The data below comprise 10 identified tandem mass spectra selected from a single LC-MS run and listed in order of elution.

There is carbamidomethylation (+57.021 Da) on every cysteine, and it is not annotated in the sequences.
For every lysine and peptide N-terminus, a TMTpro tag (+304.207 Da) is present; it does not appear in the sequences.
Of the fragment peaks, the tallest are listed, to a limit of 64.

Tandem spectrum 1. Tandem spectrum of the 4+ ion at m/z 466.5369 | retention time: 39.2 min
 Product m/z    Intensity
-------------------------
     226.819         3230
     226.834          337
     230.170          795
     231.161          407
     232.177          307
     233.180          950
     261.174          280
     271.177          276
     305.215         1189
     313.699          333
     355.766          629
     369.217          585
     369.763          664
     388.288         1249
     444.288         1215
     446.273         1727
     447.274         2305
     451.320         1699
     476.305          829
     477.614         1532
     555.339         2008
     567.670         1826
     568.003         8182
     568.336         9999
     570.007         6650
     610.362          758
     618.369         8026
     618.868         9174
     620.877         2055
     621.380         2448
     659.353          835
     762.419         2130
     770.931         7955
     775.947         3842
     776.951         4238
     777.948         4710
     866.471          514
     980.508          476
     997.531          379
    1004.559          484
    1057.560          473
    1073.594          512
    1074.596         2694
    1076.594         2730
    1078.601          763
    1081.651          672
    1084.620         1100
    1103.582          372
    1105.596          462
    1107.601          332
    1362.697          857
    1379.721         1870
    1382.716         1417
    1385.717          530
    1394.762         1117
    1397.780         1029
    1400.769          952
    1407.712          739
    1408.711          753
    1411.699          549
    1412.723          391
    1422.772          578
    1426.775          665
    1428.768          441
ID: RFEENKK 90%
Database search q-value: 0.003 | Protein: Uncharacterized protein (Bd0641, Q6MQ44) | Order not fixed by the main ion series: F2-E3
Matched peaks:
- y1, 451.320
- b1^2, 231.161
- b3^2, 369.217
- b4, 866.471
- b5, 980.508
- y4-17^2, 555.339
- intact tag, 305.215

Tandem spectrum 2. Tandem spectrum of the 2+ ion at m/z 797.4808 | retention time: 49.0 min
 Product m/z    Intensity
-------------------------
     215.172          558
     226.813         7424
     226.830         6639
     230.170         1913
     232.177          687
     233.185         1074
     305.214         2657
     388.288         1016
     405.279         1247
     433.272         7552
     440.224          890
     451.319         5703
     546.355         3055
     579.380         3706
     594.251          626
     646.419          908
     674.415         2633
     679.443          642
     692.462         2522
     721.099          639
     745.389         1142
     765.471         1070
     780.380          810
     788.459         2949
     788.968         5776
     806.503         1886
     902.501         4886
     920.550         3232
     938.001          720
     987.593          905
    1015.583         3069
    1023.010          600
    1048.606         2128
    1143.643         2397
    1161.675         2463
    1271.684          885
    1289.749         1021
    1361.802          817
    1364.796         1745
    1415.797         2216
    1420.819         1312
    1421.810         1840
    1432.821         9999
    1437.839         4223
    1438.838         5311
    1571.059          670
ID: QLQNNLQK 99%
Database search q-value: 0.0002 | Protein: Uncharacterized protein (Bd1324, Q6MND4) | Order not fixed by the main ion series: none
Matched peaks:
- y1, 451.319
- y2, 579.380
- y3, 692.462
- y4, 806.503
- y5, 920.550
- y6, 1048.606
- b1, 433.272
- b2, 546.355
- b3, 674.415
- b4, 788.459
- b5, 902.501
- b6, 1015.583
- b7, 1143.643
- a1, 405.279
- a3, 646.419
- a6, 987.593
- parent-17^2, 788.968
- intact tag, 305.214

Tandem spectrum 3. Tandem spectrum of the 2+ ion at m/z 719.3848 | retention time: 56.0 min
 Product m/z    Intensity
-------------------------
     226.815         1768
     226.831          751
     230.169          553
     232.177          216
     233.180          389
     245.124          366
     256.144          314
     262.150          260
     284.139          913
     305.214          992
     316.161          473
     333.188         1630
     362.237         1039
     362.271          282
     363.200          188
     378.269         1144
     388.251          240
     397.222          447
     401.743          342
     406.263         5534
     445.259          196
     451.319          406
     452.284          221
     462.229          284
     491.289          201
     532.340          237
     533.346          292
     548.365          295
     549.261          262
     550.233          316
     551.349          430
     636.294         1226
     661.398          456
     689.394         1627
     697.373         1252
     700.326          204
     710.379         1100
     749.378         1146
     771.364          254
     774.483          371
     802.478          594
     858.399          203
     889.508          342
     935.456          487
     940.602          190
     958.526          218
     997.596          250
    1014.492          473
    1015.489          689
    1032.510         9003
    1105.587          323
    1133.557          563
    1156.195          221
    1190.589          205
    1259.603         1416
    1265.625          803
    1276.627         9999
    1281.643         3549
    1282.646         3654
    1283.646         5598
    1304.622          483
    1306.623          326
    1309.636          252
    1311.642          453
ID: TPWISSEASR 99%
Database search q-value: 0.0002 | Protein: Soluble ligand binding domain-containing protein (Bd3283, Q6MI86) | Order not fixed by the main ion series: S9-R10
Matched peaks:
- y2, 262.150
- y3, 333.188
- y4, 462.229
- y5, 549.261
- y6, 636.294
- y7, 749.378
- y8, 935.456
- y9, 1032.510
- b1, 406.263
- b3, 689.394
- b4, 802.478
- b5, 889.508
- b7, 1105.587
- y2-17, 245.124
- y3-17, 316.161
- y9-18, 1014.492
- y9-17, 1015.489
- b6-18, 958.526
- a1, 378.269
- a3, 661.398
- a4, 774.483
- parent-18^2, 710.379
- int(PW-28), 256.144
- int(PW), 284.139
- int(PWI), 397.222
- int(PWISSE), 700.326
- intact tag, 305.214

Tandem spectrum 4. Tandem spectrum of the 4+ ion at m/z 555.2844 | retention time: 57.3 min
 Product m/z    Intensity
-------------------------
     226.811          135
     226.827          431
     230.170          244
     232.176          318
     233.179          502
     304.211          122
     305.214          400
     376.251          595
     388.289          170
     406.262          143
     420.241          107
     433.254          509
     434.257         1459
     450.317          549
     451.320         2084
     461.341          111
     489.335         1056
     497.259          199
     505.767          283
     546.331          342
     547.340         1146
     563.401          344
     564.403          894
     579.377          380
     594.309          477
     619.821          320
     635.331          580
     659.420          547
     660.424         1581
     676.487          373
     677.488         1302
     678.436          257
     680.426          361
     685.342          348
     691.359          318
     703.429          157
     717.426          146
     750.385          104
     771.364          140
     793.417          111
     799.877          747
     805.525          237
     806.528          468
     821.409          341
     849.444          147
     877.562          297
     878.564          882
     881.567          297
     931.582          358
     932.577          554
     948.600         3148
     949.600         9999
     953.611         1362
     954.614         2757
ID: ALMGGDMIDRYPPGGHAR 90%
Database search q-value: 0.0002 | Protein: Peptidase C39-like domain-containing protein (Bd1053, Q6MP16) | Order not fixed by the main ion series: G5-D6, I8-D9, R10-Y11, G14-R18
Matched peaks:
- y5, 497.259
- y6, 594.309
- y7, 691.359
- y9^2, 505.767
- y11^2, 619.821
- y12^2, 685.342
- y14^2, 771.364
- y15^2, 799.877
- b1, 376.251
- b2, 489.335
- b6, 849.444
- a2, 461.341
- intact tag, 305.214
Likely also present: DNTWYTGAK (3+, m/z 555.30): y1 451.320, y3 579.377, b3 635.331, y4 680.426, b4 821.409

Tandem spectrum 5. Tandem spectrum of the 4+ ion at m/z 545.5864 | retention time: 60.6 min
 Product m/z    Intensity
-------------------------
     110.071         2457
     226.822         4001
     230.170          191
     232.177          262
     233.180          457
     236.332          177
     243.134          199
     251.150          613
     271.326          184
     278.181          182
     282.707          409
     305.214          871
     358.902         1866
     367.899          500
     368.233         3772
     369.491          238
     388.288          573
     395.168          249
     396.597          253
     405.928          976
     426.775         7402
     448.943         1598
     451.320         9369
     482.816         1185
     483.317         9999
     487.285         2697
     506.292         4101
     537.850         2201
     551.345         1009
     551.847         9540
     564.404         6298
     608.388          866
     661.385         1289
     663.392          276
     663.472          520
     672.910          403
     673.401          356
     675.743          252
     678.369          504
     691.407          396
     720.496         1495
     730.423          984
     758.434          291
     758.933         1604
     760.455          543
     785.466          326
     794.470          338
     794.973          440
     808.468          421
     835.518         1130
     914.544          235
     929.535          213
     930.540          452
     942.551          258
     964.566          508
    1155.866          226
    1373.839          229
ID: KDLHLEDGVIK 99%
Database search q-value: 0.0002 | Protein: Swiss Army Knife 2H phosphoesterase domain-containing protein (Bd2054, Q6MLF7) | Order not fixed by the main ion series: K1-D2
Matched peaks:
- y1, 451.320
- y2, 564.404
- y2^2, 282.707
- y3, 663.472
- y4, 720.496
- y5, 835.518
- y6, 964.566
- b2^2, 426.775
- b3^2, 483.317
- b4^2, 551.847
- b4^3, 368.233
- b5^2, 608.388
- b5^3, 405.928
- b6^2, 672.910
- b6^3, 448.943
- b7^2, 730.423
- b7^3, 487.285
- b8^2, 758.933
- b8^3, 506.292
- b9^2, 808.468
- int(LE), 243.134
- int(LH), 251.150
- immonium H, 110.071
- intact tag, 305.214

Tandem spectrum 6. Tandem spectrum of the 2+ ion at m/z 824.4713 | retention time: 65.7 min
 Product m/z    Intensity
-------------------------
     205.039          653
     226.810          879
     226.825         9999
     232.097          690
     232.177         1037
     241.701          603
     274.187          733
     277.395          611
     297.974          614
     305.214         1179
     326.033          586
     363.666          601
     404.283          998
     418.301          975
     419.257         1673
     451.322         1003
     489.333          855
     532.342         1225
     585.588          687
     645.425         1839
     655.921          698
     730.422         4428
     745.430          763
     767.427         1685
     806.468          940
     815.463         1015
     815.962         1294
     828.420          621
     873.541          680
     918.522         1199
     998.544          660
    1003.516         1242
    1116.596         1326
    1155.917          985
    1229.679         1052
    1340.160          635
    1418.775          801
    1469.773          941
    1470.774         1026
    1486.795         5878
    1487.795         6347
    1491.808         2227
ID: NLLSADQLQSVR 90%
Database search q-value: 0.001 | Protein: HTH cro/C1-type domain-containing protein (Bd0247, Q6MR52) | Order not fixed by the main ion series: S4-D6, Q7-S10, V11-R12
Matched peaks:
- y2, 274.187
- y6, 730.422
- y9, 1003.516
- y10, 1116.596
- y11, 1229.679
- b1, 419.257
- b2, 532.342
- b3, 645.425
- b6, 918.522
- y7-17, 828.420
- parent-18^2, 815.463
- parent-17^2, 815.962
- intact tag, 305.214

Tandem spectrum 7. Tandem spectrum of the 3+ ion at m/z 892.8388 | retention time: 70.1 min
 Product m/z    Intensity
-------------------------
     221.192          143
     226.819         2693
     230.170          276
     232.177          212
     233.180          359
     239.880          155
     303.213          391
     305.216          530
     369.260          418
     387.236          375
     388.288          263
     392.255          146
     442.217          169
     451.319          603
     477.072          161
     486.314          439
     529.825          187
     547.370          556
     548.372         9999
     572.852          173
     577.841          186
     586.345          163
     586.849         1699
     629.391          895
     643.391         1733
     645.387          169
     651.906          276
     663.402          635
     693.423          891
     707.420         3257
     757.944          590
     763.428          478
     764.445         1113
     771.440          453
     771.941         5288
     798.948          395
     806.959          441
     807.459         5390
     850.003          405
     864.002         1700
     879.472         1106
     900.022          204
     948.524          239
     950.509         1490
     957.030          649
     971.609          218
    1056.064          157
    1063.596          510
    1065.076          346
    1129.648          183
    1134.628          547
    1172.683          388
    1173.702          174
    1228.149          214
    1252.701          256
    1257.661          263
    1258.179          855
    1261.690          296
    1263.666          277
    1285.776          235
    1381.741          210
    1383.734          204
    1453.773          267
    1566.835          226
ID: KAYSNLQEALADTDPK 99%
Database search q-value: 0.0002 | Protein: Galactokinase (lmbP, Q6MP39) | Order not fixed by the main ion series: A2-Y3
Matched peaks:
- y1, 451.319
- y2, 548.372
- y3, 663.402
- y4, 764.445
- y5, 879.472
- y6, 950.509
- y7, 1063.596
- y8, 1134.628
- y9, 1263.666
- b1^2, 369.260
- b3, 971.609
- b3^2, 486.314
- b4^2, 529.825
- b5, 1172.683
- b5^2, 586.849
- b6, 1285.776
- b6^2, 643.391
- b7^2, 707.420
- b8^2, 771.941
- b9^2, 807.459
- b10^2, 864.002
- b12^2, 957.030
- b14^2, 1065.076
- y3-18, 645.387
- b5-18^2, 577.841
- b8-17^2, 763.428
- b9-17^2, 798.948
- b12-17^2, 948.524
- b14-18^2, 1056.064
- intact tag, 305.216

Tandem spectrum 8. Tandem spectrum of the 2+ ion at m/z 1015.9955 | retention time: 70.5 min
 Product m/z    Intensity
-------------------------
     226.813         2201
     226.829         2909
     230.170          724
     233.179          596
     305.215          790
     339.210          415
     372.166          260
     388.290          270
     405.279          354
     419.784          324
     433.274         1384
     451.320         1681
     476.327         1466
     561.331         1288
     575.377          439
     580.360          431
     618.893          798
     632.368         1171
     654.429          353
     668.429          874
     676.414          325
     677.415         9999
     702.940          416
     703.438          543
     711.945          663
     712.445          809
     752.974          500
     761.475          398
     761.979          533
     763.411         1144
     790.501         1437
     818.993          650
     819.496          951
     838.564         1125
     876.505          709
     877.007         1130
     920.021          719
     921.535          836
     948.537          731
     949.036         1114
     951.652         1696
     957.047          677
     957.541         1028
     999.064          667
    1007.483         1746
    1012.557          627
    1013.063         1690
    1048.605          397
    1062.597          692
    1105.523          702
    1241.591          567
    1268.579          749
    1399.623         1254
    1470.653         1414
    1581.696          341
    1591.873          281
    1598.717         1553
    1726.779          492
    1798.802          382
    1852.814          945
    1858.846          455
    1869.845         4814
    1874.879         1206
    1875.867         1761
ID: QQAMYNSNWGQLMR 90%
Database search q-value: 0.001 | Protein: 5'-nucleotidase (Bd3551, Q6MHJ1) | Order not fixed by the main ion series: N6-N8, W9-R14
Matched peaks:
- y9, 1105.523
- y10, 1268.579
- y11, 1399.623
- y12, 1470.653
- y13, 1598.717
- b1, 433.274
- b2, 561.331
- b3, 632.368
- b4, 763.411
- b8, 1241.591
- y13-17, 1581.696
- a1, 405.279
- parent-17^2, 1007.483
- intact tag, 305.215
Likely also present: TKIPTSVSVDDSGQVMIPEK (3+, m/z 1015.24): y1 451.320, y2 580.360, y3 677.415, y4 790.501, b2 838.564, y5 921.535, b3 951.652

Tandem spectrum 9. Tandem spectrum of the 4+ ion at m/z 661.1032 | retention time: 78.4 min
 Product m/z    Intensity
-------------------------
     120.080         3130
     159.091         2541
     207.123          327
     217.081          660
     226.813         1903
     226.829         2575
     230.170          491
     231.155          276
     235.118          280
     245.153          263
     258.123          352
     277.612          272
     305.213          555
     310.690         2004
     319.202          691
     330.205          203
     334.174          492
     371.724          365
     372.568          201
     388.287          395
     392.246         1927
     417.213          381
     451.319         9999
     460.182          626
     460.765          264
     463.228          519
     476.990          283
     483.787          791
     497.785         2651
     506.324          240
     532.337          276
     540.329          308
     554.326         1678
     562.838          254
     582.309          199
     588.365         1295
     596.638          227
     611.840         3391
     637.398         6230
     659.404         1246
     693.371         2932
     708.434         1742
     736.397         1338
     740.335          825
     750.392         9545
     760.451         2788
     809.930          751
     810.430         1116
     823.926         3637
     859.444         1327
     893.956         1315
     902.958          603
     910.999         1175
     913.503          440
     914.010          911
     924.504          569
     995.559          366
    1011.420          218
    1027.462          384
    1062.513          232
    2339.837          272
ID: SPVATPHLDYNFASEAWK 99%
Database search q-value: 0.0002 | Protein: Uncharacterized protein (Bd2356, Q6MKN2) | Order not fixed by the main ion series: P2-V3, P6-H7
Matched peaks:
- y1, 451.319
- y2, 637.398
- y2^2, 319.202
- y3, 708.434
- y5, 924.504
- b1, 392.246
- b3, 588.365
- b4, 659.404
- b5, 760.451
- b7^2, 497.785
- b8^2, 554.326
- b9^2, 611.840
- b10^2, 693.371
- b11^2, 750.392
- b12^2, 823.926
- b13^2, 859.444
- b14^2, 902.958
- y2-17^2, 310.690
- b14-18^2, 893.956
- int(PH-28), 207.123
- int(SE), 217.081
- int(PH), 235.118
- int(AW), 258.123
- int(PHLD), 463.228
- int(PHLDYN), 740.335
- immonium F, 120.080
- immonium W, 159.091
- intact tag, 305.213

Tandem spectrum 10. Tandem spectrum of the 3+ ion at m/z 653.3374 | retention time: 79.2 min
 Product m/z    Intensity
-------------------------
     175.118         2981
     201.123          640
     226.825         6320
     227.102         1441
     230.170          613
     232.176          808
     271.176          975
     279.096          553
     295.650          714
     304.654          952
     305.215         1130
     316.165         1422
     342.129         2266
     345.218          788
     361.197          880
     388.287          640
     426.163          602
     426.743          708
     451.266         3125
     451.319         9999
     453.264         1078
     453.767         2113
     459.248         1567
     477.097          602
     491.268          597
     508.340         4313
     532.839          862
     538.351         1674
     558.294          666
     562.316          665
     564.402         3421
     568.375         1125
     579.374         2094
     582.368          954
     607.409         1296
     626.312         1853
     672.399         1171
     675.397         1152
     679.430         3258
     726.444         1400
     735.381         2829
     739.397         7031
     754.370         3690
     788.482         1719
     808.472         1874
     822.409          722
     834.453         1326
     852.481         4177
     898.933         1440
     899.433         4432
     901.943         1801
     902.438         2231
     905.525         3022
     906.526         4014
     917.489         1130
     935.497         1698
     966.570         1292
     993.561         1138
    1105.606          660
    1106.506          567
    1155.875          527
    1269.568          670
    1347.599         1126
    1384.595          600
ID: LRDYETFYDYLR 99%
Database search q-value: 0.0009 | Protein: Molybdopterin oxidoreductase, iron-sulfur binding subunit (hmoA, Q6MML9) | Order not fixed by the main ion series: L1-R2, T6-D9, Y10-L11
Matched peaks:
- y1, 175.118
- y3, 451.266
- y8, 1106.506
- y9, 1269.568
- y10, 1384.595
- b3^2, 345.218
- b4, 852.481
- b4^2, 426.743
- b5^2, 491.268
- b9^2, 754.370
- y2-17, 271.176
- b3-17, 672.399
- intact tag, 305.215
Likely also present: DLSDVTLGQFAGK (3+, m/z 653.71): y1 451.319, y2 508.340, y3 579.374, y4 726.444, b4 735.381, b5 834.453, b6 935.497, b8 1105.606

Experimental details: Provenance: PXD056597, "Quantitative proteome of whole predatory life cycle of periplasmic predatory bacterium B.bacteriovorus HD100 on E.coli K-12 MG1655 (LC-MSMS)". Biological source: Bdellovibrio bacteriovorus HD100. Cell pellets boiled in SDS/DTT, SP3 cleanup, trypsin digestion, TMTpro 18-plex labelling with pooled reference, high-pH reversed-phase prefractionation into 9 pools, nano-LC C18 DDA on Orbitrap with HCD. Recorded for this sample: strain: HD100 and K-12 MG1655; material: cell pellet; genotype: wild type; medium: Ca/HEPES buffer. The proteins had been digested by trypsin. Instrument | Orbitrap Fusion Lumos.